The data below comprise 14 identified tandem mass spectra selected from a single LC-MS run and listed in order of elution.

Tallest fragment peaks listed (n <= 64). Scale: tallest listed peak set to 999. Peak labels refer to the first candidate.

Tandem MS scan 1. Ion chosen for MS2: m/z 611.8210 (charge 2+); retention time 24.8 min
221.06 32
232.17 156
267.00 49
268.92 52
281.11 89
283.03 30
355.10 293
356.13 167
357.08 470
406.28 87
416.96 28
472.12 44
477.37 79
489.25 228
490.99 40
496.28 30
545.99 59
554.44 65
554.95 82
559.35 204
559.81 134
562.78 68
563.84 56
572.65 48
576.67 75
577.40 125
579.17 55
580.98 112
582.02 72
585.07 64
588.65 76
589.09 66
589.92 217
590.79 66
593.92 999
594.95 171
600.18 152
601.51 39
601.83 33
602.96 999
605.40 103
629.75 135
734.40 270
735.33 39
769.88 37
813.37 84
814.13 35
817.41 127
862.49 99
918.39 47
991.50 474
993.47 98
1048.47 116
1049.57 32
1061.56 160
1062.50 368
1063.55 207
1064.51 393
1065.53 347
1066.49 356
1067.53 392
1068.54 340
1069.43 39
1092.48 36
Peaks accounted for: 232.17 y2; 489.25 y4; 817.41 y7; 406.28 b1; 477.37 b2; 605.40 b3; 734.40 b4; 862.49 b5; 991.50 b6; 1048.47 b7; 472.12 y4-NH3; 577.40 a3; 602.96 precursor-H2O(2+); 735.33 b4 M+1; 1049.57 b7 M+1
Possible peptides: {"(+304.21)-TAQEQEGR": "99%"}
Backbone bonds with an ion: 7 of 7
Stretches of unproven order: none

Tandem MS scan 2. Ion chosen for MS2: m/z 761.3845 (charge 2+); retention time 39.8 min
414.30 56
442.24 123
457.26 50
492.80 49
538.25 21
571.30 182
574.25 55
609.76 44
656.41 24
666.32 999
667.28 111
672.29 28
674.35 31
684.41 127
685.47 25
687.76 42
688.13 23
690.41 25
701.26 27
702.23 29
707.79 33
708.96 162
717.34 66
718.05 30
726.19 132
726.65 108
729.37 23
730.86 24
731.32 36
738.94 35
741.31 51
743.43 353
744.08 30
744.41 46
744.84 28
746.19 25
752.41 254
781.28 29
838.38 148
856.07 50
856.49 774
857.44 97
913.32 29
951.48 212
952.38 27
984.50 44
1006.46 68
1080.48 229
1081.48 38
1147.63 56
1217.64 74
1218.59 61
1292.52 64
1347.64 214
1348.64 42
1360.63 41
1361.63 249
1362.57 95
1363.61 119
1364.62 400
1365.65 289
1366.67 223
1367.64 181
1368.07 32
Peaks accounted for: 538.25 y4; 666.32 y6; 781.28 y7; 838.38 y8; 951.48 y9; 1080.48 y10; 442.24 b1; 571.30 b2; 684.41 b3; 741.31 b4; 856.49 b5; 913.32 b6; 984.50 b7; 1147.63 b8; 1218.59 b9; 1347.64 b10; 414.30 a1; 656.41 a3; 752.41 precursor-H2O(2+); 667.28 y6 M+1; 685.47 b3 M+1; 857.44 b5 M+1; 952.38 y9 M+1; 1081.48 y10 M+1; 1348.64 b10 M+1
Possible peptides: {"(+304.21)-HELGDGAYAER": "99%"}
Backbone bonds with an ion: 10 of 10
Stretches of unproven order: none

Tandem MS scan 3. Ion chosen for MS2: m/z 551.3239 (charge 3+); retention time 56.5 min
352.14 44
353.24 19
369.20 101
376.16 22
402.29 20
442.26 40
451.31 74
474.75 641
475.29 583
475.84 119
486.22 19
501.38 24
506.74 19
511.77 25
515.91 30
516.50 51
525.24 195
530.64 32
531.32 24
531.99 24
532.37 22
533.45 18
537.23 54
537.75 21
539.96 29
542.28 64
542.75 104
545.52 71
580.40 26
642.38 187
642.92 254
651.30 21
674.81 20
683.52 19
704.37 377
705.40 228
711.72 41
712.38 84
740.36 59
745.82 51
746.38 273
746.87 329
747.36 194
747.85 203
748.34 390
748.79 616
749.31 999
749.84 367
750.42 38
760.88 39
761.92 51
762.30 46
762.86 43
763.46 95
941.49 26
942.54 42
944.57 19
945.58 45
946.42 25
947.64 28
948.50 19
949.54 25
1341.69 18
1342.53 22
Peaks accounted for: 369.20 y3; 474.75 y5(2+); 442.26 b1; 704.37 b3; 642.38 b5(2+); 545.52 precursor-H2O(3+)
Possible peptides: {"(+304.21)-HFDFK(+304.21)PPR": "90%"}
Backbone bonds with an ion: 3 of 7
Stretches of unproven order: F2-D3, F4-K5, P6-R8

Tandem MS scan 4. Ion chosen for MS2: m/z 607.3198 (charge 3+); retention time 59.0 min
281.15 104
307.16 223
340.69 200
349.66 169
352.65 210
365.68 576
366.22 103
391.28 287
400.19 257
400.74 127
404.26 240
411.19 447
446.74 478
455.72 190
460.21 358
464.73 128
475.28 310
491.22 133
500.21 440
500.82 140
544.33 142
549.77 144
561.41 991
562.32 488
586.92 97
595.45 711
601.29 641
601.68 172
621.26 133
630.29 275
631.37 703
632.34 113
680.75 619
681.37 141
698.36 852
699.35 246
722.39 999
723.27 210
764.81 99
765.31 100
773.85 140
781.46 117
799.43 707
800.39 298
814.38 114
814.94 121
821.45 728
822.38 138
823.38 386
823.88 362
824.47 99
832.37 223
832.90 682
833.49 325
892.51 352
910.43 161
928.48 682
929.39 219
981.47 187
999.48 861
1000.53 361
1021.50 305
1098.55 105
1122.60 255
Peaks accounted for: 460.21 y3; 561.41 y4; 281.15 y4(2+); 698.36 y5; 349.66 y5(2+); 799.43 y6; 400.19 y6(2+); 928.48 y7; 464.73 y7(2+); 999.48 y8; 500.21 y8(2+); 1098.55 y9; 549.77 y9(2+); 404.26 b1; 475.28 b2; 722.39 b4; 821.45 b5; 892.51 b6; 446.74 b6(2+); 1021.50 b7; 1122.60 b8; 680.75 b10(2+); 773.85 b11(2+); 823.38 b12(2+); 910.43 y7-H2O; 981.47 y8-H2O; 814.38 b12-H2O(2+); 544.33 b3-H2O or y4-NH3; 630.29 b9(2+) or y10(2+); 601.29 precursor-H2O(3+); 699.35 y5 M+1; 723.27 b4 M+1; 800.39 y6 M+1; 822.38 b5 M+1; 929.39 y7 M+1; 1000.53 y8 M+1
Possible peptides: {"(+304.21)-VASC(+57.02)VAETHTWVR": "99%"}
Backbone bonds with an ion: 11 of 12
Stretches of unproven order: S3-C4

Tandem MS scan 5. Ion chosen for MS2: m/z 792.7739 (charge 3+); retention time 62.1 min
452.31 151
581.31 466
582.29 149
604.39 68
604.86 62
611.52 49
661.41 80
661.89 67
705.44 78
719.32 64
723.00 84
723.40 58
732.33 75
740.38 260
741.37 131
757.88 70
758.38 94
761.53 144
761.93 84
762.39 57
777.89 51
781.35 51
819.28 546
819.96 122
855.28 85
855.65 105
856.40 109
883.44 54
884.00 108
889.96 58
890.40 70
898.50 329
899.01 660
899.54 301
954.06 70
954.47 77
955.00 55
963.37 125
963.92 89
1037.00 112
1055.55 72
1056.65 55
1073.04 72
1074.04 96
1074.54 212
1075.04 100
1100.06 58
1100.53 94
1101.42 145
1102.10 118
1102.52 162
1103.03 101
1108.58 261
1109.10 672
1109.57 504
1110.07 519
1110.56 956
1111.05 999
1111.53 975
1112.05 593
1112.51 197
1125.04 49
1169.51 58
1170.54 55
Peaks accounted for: 611.52 y2; 740.38 y3; 855.65 y4; 1055.55 y6; 1169.51 y7; 898.50 y10(2+); 452.31 b1; 581.31 b2; 604.39 b5(2+); 661.41 b6(2+); 761.53 b8(2+); 819.28 b9(2+); 883.44 b10(2+); 963.92 b11(2+); 723.40 y3-NH3; 582.29 b2 M+1; 741.37 y3 M+1; 1056.65 y6 M+1
Possible peptides: {"(+304.21)-FEPPK(+304.21)NSIDEC(+57.02)K(+304.21)": "99%"}
Backbone bonds with an ion: 8 of 11
Stretches of unproven order: P3-K5, S7-I8

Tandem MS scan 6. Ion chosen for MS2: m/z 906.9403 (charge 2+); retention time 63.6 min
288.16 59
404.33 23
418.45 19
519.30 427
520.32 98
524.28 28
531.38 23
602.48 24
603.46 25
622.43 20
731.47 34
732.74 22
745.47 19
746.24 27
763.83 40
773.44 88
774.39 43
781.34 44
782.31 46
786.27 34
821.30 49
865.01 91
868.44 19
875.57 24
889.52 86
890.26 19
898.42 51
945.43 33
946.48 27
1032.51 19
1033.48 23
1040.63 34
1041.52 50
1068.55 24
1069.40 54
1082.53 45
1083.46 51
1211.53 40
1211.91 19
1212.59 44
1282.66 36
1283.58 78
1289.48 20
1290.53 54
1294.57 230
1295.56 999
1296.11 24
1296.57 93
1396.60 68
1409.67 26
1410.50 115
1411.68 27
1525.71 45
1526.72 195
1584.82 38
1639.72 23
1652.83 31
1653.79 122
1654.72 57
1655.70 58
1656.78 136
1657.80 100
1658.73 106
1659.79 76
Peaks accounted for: 524.28 y3; 781.34 y6; 1068.55 y9; 1294.57 y11; 1409.67 y12; 404.33 b1; 519.30 b2; 745.47 b4; 1032.51 b7; 1289.48 b10; 875.57 a6; 520.32 b2 M+1
Possible peptides: {"(+304.21)-VDPESAEGAEYWR": "90%"}
Backbone bonds with an ion: 5 of 12
Stretches of unproven order: P3-E4, S5-E7, G8-E10, Y11-R13

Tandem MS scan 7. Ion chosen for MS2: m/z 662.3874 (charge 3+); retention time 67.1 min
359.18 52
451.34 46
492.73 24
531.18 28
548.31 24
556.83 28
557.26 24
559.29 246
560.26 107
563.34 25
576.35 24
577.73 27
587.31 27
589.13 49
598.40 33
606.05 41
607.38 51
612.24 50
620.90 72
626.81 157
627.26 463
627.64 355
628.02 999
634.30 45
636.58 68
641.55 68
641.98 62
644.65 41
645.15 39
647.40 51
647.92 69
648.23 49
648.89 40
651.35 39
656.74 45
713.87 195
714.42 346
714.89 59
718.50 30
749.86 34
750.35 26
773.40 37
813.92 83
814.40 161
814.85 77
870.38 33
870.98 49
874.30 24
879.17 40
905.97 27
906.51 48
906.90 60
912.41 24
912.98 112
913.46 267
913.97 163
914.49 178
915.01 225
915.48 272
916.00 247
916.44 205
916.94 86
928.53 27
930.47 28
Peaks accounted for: 359.18 y3; 559.29 y5; 773.40 y7; 714.42 b10(2+); 814.40 b12(2+); 560.26 y5 M+1
Possible peptides: {"(+304.21)-LRPLAQQTVDAELAR": "90%"}
Backbone bonds with an ion: 3 of 14
Stretches of unproven order: L1-T8, V9-D10, A11-E12, L13-R15

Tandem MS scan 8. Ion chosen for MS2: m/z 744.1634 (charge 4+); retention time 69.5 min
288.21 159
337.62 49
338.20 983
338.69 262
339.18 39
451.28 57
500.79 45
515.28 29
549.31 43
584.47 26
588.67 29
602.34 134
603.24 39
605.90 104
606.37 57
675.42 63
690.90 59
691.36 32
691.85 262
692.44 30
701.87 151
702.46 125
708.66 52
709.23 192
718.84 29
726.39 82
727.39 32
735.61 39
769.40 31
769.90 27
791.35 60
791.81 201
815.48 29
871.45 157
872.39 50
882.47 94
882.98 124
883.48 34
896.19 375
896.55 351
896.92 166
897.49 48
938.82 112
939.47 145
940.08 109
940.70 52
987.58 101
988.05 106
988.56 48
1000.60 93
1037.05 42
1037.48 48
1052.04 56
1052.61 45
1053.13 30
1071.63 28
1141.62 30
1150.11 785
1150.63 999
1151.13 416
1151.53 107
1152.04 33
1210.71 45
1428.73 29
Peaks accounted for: 288.21 y2; 602.34 y6; 871.45 y9; 769.40 y12(2+); 882.47 y14(2+); 939.47 y15(2+); 987.58 y16(2+); 1037.05 y17(2+); 691.85 y17(3+); 1150.11 y19(2+); 675.42 b3; 338.20 b3(2+); 451.28 b5(2+); 1000.60 b6; 500.79 b6(2+); 549.31 b7(2+); 1210.71 b8; 605.90 b8(2+); 1052.04 b13(2+); 701.87 b13(3+); 896.19 b20(3+); 584.47 y6-H2O; 603.24 y6 M+1; 872.39 y9 M+1
Possible peptides: {"(+304.21)-RVDPEVPLPEYAK(+304.21)PGDAGADLR": "90%"}
Backbone bonds with an ion: 9 of 21
Stretches of unproven order: R1-D3, P4-E5, P9-E10, Y11-K13, P14-D16, A17-D20, L21-R22

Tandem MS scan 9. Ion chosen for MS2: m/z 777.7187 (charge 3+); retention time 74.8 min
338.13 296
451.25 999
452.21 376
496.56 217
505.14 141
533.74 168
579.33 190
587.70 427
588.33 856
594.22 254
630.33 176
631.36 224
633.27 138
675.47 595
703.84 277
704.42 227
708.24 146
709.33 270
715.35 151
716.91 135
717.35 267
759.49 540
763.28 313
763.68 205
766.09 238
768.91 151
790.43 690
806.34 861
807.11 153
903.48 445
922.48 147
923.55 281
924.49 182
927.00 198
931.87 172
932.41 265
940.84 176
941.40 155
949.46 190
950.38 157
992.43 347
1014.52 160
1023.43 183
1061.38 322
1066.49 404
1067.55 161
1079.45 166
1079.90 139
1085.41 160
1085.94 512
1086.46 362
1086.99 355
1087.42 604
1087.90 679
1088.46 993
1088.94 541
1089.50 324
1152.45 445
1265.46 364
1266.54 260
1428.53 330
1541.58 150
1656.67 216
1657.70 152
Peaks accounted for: 451.25 y1; 588.33 y2; 675.47 y3; 338.13 y3(2+); 790.43 y4; 903.48 y5; 1066.49 y6; 533.74 y6(2+); 763.28 y9(2+); 949.46 y12(2+); 594.22 b2; 806.34 b4; 992.43 b5; 1152.45 b6; 1265.46 b7; 1428.53 b8; 1541.58 b9; 1656.67 b10; 940.84 b12(2+); 931.87 b12-H2O(2+); 633.27 b7(2+) or y12(3+); 452.21 y1 M+1; 1067.55 y6 M+1; 1266.54 b7 M+1; 1657.70 b10 M+1
Possible peptides: {"(+304.21)-EC(+57.02)PDWC(+57.02)IYIDSHK(+304.21)": "99%"}
Backbone bonds with an ion: 11 of 12
Stretches of unproven order: P3-D4

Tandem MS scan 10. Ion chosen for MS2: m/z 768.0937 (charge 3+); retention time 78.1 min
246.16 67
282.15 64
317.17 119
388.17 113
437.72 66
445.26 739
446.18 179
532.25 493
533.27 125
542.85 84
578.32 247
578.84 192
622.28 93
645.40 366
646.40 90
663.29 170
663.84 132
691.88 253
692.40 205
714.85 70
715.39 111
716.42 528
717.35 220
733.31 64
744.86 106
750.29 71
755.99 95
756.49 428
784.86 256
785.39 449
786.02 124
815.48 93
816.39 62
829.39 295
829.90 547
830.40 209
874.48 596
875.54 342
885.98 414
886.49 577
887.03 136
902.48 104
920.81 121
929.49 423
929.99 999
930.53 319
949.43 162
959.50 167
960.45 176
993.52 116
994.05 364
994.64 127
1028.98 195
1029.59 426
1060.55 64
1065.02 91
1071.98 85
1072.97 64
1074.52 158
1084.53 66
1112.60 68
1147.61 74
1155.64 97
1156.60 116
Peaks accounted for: 246.16 y2; 317.17 y3; 388.17 y4; 445.26 y5; 532.25 y6; 645.40 y7; 716.42 y8; 815.48 y9; 902.48 y10; 959.50 y11; 1060.55 y12; 1147.61 y13; 715.39 y16(2+); 874.48 b6; 437.72 b6(2+); 1084.53 b8; 1155.64 b9; 744.86 b13(2+); 829.90 b15(2+); 886.49 b16(2+); 929.99 b17(2+); 993.52 b19(2+); 1028.98 b20(2+); 691.88 b12-H2O(2+); 446.18 y5 M+1; 533.27 y6 M+1; 646.40 y7 M+1; 717.35 y8 M+1; 816.39 y9 M+1; 875.54 b6 M+1
Possible peptides: {"(+304.21)-NEGGVLPLASTGSVALSGAAAR": "99%"}
Backbone bonds with an ion: 14 of 21
Stretches of unproven order: N1-L6, P7-L8, A21-R22

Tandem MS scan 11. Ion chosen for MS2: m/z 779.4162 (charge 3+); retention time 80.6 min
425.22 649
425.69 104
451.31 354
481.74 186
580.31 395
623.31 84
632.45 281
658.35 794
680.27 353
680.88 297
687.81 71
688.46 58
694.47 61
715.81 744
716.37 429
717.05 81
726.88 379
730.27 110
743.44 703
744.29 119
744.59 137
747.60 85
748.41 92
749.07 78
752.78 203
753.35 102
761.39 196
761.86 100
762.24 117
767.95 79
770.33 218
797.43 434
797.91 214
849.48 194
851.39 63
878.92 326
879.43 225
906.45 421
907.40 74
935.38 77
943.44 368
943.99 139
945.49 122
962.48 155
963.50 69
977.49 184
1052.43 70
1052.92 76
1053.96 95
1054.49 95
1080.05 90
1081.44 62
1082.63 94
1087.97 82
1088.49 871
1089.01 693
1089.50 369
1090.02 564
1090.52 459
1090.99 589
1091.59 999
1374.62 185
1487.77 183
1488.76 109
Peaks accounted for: 451.31 y1; 580.31 y2; 743.44 y3; 906.45 y4; 977.49 y5; 1091.59 y6; 1374.62 y8; 687.81 y8(2+); 1487.77 y9; 849.48 b4; 425.22 b4(2+); 962.48 b5; 481.74 b5(2+); 623.31 b7(2+); 680.27 b8(2+); 715.81 b9(2+); 797.43 b10(2+); 878.92 b11(2+); 943.44 b12(2+); 945.49 b5-NH3; 744.29 y3 M+1; 907.40 y4 M+1; 963.50 b5 M+1; 1488.76 y9 M+1
Possible peptides: {"(+304.21)-C(+57.02)RLDLPWNAYYEK(+304.21)": "99%"}
Backbone bonds with an ion: 8 of 12
Stretches of unproven order: C1-D4, P6-W7

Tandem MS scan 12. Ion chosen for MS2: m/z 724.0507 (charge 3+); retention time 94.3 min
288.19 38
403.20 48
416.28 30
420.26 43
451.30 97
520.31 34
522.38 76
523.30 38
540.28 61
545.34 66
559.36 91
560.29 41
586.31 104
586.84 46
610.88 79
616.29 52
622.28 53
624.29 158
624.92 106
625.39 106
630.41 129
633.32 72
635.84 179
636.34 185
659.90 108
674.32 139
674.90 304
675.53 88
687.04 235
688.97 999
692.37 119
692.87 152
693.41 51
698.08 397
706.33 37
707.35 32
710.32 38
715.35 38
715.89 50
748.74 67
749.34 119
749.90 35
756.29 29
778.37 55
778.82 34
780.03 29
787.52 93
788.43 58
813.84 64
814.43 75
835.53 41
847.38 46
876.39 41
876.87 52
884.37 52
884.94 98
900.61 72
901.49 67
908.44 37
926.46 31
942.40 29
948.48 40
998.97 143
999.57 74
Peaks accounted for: 288.19 y2; 403.20 y3; 559.36 y5; 674.32 y6; 787.52 y7; 999.57 y9; 586.31 b8(2+); 635.84 b9(2+); 692.37 b10(2+); 749.34 b11(2+); 884.94 b14(2+); 998.97 b16(2+); 560.29 y5 M+1; 788.43 y7 M+1
Possible peptides: {"(+304.21)-FYDPTEGGVLLDGVDLR": "90%"}
Backbone bonds with an ion: 8 of 16
Stretches of unproven order: F1-G8, G13-V14

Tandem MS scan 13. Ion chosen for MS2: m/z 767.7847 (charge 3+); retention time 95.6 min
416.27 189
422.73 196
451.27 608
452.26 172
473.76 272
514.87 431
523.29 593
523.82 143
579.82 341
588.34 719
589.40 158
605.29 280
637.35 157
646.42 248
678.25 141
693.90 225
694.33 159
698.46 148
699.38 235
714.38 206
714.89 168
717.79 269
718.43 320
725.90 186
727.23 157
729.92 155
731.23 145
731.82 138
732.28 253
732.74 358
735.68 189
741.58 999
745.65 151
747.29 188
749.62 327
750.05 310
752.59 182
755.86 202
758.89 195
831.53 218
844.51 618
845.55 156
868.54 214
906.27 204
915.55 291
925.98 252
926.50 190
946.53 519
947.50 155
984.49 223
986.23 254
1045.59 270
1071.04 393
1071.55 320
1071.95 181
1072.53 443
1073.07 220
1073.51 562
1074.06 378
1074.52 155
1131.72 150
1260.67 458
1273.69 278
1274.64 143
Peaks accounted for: 451.27 y1; 588.34 y2; 844.51 y5; 422.73 y5(2+); 915.55 y6; 514.87 y7(2+); 678.25 y10(2+); 605.29 b3; 718.43 b4; 831.53 b5; 946.53 b6; 1045.59 b7; 579.82 b8(2+); 1273.69 b9; 637.35 b9(2+); 693.90 b10(2+); 729.92 b11(2+); 925.98 b15(2+); 699.38 y3-NH3; 452.26 y1 M+1; 589.40 y2 M+1; 845.55 y5 M+1; 947.50 b6 M+1; 1274.64 b9 M+1
Possible peptides: {"(+304.21)-ATQLLDVLDLAGAQHK(+304.21)": "99%"}
Backbone bonds with an ion: 11 of 15
Stretches of unproven order: A1-Q3, G12-Q14

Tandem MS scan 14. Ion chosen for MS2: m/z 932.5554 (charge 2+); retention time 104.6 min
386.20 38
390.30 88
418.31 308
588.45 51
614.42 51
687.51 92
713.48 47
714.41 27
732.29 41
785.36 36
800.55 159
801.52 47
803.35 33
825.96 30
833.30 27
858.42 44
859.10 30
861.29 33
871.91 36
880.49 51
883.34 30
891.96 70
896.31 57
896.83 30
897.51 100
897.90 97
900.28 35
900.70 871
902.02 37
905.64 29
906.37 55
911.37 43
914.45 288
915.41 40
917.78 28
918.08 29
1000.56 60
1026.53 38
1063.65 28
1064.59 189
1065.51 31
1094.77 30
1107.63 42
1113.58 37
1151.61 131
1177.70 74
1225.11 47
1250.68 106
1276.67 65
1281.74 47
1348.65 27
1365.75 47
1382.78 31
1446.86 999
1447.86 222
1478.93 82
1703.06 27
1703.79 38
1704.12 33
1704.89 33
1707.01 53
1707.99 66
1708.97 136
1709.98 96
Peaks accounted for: 1064.59 y9; 1177.70 y10; 1276.67 y11; 1446.86 y13; 418.31 b1; 588.45 b3; 687.51 b4; 800.55 b5; 897.51 b6; 390.30 a1; 801.52 b5 M+1; 1065.51 y9 M+1; 1447.86 y13 M+1
Possible peptides: {"(+304.21)-LGLVIPGLFTM(+15.99)QVR": "90%"}
Backbone bonds with an ion: 5 of 13
Stretches of unproven order: G2-L3, G7-R14

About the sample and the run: Species of origin: Streptomyces formicae. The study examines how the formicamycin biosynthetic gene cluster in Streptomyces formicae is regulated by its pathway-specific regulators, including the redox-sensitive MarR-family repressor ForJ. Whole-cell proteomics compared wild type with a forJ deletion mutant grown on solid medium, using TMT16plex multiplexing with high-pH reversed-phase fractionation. Experimental condition: material: whole-cell biomass; medium: SFM agar; time: 5 days growth. The sample was digested using trypsin. Spectra were recorded on Orbitrap Eclipse using CID fragmentation. Fragment masses are of low resolution, good to about 0.5 m/z.